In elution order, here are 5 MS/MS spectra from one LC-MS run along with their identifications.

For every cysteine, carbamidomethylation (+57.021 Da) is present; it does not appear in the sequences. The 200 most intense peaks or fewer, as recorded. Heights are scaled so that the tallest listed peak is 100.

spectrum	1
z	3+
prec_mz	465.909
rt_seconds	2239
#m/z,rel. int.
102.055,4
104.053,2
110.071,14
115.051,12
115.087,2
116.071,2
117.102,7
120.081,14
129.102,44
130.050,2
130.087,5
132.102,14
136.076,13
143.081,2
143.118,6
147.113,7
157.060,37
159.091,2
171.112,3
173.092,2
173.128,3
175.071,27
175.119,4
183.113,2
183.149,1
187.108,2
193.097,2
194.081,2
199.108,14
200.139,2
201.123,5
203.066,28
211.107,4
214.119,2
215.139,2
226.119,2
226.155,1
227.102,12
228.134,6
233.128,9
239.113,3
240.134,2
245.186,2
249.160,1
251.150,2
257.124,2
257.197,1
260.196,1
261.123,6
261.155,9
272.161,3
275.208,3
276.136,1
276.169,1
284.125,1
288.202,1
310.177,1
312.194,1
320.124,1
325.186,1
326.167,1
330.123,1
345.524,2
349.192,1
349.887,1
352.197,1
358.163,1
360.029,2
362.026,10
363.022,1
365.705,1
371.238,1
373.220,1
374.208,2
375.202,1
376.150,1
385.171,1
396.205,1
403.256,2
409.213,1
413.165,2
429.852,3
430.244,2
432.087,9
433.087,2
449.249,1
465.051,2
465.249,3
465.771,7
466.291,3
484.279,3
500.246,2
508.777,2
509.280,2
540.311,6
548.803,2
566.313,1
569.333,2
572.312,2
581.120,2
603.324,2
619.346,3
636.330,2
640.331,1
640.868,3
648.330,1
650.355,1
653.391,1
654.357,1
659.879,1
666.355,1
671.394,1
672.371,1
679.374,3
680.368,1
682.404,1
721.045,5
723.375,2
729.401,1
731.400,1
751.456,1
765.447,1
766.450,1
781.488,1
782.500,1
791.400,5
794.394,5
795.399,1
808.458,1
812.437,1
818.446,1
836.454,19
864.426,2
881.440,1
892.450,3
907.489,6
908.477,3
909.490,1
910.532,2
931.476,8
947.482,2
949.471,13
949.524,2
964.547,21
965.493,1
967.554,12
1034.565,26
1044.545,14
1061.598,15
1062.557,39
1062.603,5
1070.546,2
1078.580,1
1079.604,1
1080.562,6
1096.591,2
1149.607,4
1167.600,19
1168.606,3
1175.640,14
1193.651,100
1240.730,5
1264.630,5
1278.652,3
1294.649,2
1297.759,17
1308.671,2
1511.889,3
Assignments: 132.102 is y1+ +L; 245.186 is y2+ +L; 403.256 is y4+ +TG; 540.311 is y5+ +H; 653.391 is y6+ +I; 781.488 is y7+ +K; 910.532 is y8+ +E; 967.554 is y9+ +G; 484.279 is y9++; 1096.591 is y10+ +E; 548.803 is y10++; 1193.651 is y11+ +P; 1308.671 is y12+ +D; 203.066 is b2+ +SD; 1264.630 is b12+; 1078.580 is y10-H2O+; 1175.640 is y11-H2O+; 175.071 is a2+; 272.161 is internal TGL; 284.125 is internal PEG; 352.197 is internal IHT; 413.165 is internal PEGE; 102.055 is E immonium; 110.071 is H immonium
First choice: SDPEGEKIHTGLL (almost certain)
Peptide ends: one end was not made by the enzyme

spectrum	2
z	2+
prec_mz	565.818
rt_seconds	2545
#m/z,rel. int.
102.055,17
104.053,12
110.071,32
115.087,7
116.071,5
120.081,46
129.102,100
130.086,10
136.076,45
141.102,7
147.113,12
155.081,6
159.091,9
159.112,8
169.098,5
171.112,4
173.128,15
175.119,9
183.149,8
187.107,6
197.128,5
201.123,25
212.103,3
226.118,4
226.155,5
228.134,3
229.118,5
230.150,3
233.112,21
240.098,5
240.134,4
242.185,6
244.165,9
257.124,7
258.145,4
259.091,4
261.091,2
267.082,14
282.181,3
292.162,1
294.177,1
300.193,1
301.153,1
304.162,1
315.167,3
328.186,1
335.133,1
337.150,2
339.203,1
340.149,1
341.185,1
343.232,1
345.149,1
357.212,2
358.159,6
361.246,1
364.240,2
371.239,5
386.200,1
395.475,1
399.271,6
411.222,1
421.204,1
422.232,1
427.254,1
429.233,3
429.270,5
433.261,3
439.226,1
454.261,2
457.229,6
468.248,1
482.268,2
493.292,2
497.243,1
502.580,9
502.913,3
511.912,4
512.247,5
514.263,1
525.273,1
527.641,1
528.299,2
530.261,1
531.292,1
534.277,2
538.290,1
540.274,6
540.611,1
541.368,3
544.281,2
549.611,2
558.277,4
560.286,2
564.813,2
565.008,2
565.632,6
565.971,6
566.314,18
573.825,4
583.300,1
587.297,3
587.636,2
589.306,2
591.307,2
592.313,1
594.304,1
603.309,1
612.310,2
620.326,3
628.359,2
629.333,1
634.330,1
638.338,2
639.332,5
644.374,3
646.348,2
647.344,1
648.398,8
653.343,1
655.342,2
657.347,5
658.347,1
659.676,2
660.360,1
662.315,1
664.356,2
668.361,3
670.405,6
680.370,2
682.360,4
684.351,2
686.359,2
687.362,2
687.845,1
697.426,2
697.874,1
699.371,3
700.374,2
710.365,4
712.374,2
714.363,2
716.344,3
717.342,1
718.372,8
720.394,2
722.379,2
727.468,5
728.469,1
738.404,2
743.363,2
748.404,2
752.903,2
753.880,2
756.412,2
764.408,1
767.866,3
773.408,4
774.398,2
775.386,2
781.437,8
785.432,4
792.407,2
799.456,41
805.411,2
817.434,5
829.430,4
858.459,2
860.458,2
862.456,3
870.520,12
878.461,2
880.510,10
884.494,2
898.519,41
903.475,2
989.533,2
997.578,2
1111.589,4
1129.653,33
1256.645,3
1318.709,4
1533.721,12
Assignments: 233.112 is y2+ +VD; 242.185 is b2+ +IK; 343.232 is b3+ +T; 541.368 is b5+ +VV; 670.405 is b6+ +E; 799.456 is b7+ +E; 898.519 is b8+ +V; 997.578 is b9+ +V; 781.437 is b7-H2O+; 880.510 is b8-H2O+; 870.520 is a8+; 102.055 is E immonium
First choice: IKTVVEEVVD (almost certain)
Peptide ends: one end was not made by the enzyme

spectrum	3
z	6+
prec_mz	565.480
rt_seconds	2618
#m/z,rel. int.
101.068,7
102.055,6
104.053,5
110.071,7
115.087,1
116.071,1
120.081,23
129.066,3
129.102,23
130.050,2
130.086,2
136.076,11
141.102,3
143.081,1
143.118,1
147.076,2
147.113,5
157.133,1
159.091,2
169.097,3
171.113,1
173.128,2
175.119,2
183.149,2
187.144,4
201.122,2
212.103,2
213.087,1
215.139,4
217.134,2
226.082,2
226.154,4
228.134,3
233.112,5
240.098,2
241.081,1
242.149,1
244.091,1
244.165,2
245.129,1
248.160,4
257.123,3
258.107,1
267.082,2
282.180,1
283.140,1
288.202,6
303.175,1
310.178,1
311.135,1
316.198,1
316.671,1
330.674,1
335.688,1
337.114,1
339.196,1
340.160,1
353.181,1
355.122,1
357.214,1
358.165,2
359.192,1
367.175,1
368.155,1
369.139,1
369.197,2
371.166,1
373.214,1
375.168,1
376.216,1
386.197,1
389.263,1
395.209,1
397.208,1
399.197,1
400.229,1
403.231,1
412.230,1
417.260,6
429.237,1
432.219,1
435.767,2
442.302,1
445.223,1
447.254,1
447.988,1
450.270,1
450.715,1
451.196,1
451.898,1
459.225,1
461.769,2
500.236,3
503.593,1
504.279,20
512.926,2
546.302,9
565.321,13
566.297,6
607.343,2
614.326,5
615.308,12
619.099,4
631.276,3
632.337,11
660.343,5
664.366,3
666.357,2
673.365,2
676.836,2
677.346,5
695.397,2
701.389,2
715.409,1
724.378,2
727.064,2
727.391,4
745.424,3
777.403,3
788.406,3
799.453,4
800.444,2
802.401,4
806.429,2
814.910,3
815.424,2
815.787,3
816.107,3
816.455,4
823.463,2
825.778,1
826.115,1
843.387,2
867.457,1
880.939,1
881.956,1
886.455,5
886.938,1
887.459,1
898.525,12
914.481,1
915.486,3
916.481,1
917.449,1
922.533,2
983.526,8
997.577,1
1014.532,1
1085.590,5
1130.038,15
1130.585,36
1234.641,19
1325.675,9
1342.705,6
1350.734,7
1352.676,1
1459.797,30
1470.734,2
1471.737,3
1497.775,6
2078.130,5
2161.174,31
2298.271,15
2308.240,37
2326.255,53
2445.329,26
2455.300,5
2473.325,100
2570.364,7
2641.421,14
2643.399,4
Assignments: 147.113 is y1+ +K; 248.160 is y2+ +T; 376.216 is y3+ +Q; 447.254 is y4+ +A; 504.279 is y5+ +G; 632.337 is y6+ +Q; 316.671 is y6++; 745.424 is y7+ +L; 373.214 is y7++; 816.455 is y8+ +A; 915.486 is y17++; 1085.590 is y30+++; 386.197 is b7++; 1234.641 is b11+; 666.357 is b12++ +P; 1459.797 is b13+ +K; 664.366 is b18+++; 2078.130 is b19+ +S; 727.064 is b20+++ +T; 2326.255 is b21+ +F; 2473.325 is b22+ +F; 2570.364 is b23+ +P; 2641.421 is b24+ +A; 129.102 is y1-H2O+; 130.086 is y1-NH3+; 116.071 is y2-NH3++; 359.192 is y3-NH3+; 429.237 is y4-H2O+; 614.326 is y6-H2O+; 615.308 is y6-NH3+; 814.910 is y15-NH3++; 2161.174 is b20-H2O+; 2308.240 is b21-H2O+; 2455.300 is b22-H2O+; 2298.271 is a21+; 2445.329 is a22+; 129.066 is internal GA; 141.102 is internal AP-CO; 143.118 is internal VA-CO; 169.097 is internal AP; 171.113 is internal VA; 217.134 is internal FP-CO; 226.154 is internal PK; 242.149 is internal LQ; 245.129 is internal FP; 257.123 is internal QGA; 282.180 is internal PAL; 104.053 is M immonium; 110.071 is H immonium; 120.081 is F immonium
First choice: MTRDVAPRIGHPKPALLHSTFFPALQGAQTK selected as M+2 (almost certain)

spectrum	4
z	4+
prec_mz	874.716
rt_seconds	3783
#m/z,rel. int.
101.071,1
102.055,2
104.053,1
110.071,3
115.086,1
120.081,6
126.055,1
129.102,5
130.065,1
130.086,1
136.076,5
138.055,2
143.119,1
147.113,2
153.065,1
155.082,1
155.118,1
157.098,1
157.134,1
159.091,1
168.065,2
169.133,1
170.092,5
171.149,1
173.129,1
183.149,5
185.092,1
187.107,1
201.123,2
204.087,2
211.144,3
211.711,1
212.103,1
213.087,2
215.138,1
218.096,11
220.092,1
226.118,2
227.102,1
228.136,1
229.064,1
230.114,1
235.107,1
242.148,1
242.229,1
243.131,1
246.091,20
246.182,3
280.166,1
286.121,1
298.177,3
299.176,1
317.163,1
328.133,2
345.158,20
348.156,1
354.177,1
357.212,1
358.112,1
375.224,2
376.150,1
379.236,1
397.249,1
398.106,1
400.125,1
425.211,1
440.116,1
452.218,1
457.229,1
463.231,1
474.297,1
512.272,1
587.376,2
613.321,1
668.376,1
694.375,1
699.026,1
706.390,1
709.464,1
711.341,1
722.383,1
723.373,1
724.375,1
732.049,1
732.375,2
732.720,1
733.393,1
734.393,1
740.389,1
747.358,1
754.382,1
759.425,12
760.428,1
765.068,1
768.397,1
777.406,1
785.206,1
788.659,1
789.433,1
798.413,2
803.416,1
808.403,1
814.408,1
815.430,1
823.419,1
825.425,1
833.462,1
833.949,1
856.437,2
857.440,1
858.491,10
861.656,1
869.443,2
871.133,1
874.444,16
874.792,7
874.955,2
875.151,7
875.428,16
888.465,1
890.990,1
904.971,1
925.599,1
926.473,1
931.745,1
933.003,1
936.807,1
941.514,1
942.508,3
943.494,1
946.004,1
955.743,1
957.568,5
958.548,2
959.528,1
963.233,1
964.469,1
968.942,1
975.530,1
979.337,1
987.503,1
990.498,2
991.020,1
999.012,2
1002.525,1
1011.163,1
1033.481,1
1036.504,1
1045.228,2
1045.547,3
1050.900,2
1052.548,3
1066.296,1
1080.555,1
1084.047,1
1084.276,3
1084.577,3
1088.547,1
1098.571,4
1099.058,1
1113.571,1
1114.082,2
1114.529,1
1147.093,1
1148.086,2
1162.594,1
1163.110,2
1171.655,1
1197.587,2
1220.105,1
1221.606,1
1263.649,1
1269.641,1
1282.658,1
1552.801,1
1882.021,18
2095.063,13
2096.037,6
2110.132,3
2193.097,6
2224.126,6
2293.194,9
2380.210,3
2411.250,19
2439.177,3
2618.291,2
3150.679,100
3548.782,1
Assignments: 147.113 is y1+ +K; 246.182 is y2+ +V; 375.224 is y3+ +E; 474.297 is y4+ +V; 587.376 is y5+ +L; 759.425 is y7+ +GD; 858.491 is y8+ +V; 957.568 is y9+ +V; 1171.655 is y11+ +DV; 3150.679 is y29+; 1050.900 is y29+++; 246.091 is b2+ +NM; 345.158 is b3+ +V; 1162.594 is b21++; 1220.105 is b22++ +D; 1269.641 is b23++ +V; 129.102 is y1-H2O+; 130.086 is y1-NH3+; 357.212 is y3-H2O+; 229.064 is b2-NH3+; 328.133 is b3-NH3+; 218.096 is a2+; 317.163 is a3+; 157.098 is internal VG; 173.129 is internal SI-CO; 201.123 is internal SI; 226.118 is internal PQ; 228.136 is internal IN; 354.177 is internal PQQ; 425.211 is internal PQQA; 457.229 is internal DLVE; 101.071 is Q immonium; 102.055 is E immonium; 104.053 is M immonium; 760.428 is y7+ 13C
First choice: NMVPQQALVIRNGEKMSINAEDVVVGDLVEVK selected as M+1 (highly likely)

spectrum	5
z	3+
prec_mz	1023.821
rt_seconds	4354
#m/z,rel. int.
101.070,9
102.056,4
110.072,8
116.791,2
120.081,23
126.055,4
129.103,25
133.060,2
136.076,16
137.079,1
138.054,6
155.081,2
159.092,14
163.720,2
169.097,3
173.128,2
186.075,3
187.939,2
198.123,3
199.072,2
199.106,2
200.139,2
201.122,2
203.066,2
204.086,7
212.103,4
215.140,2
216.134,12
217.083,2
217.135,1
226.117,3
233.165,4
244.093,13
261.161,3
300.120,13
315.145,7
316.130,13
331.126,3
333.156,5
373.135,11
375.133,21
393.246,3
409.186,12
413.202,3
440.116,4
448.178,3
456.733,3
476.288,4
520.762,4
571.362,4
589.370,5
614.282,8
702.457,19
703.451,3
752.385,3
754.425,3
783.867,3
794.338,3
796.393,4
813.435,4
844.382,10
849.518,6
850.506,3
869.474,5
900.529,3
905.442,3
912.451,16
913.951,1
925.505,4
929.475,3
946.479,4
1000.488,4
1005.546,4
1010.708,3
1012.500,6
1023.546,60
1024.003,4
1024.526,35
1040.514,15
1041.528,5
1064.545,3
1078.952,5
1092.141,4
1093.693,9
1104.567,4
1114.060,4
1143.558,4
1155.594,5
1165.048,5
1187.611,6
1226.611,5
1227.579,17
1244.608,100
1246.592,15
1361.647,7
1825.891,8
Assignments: 333.156 is y2+ +QW; 448.178 is y3+ +D; 844.382 is y7+; 1000.488 is y8+ +R; 1244.608 is y10+ +PF; 1361.647 is y23++; 261.161 is b2+ +LF; 476.288 is b4+ +SK; 589.370 is b5+ +L; 702.457 is b6+ +L; 849.518 is b7+ +F; 1825.891 is b16+; 1226.611 is b21++; 315.145 is y2-H2O+; 316.130 is y2-NH3+; 1227.579 is y10-NH3+; 571.362 is b5-H2O+; 1104.567 is b19-H2O++; 1246.592 is b22-NH3++; 233.165 is a2+; 198.123 is internal SK-H2O; 199.072 is internal TD-H2O; 203.066 is internal DS; 216.134 is internal SK; 217.083 is internal TD; 244.093 is internal EN; 331.126 is internal SEN; 101.070 is Q immonium; 102.056 is E immonium; 120.081 is F immonium; 159.092 is W immonium
First choice: LFSKLLFTDDSDSENLPFRPEGLDQW (highly likely)
Peptide ends: one end was not made by the enzyme

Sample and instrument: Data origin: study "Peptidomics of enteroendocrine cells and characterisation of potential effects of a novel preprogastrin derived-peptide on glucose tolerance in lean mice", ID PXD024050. The sample was taken from Mus musculus. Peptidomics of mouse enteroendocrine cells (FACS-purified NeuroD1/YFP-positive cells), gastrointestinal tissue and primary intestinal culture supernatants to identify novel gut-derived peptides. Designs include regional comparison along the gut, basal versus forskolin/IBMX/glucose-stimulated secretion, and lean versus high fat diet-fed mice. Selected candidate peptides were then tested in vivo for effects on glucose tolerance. The digesting enzyme was trypsin. For these measurements the instrument was Q Exactive.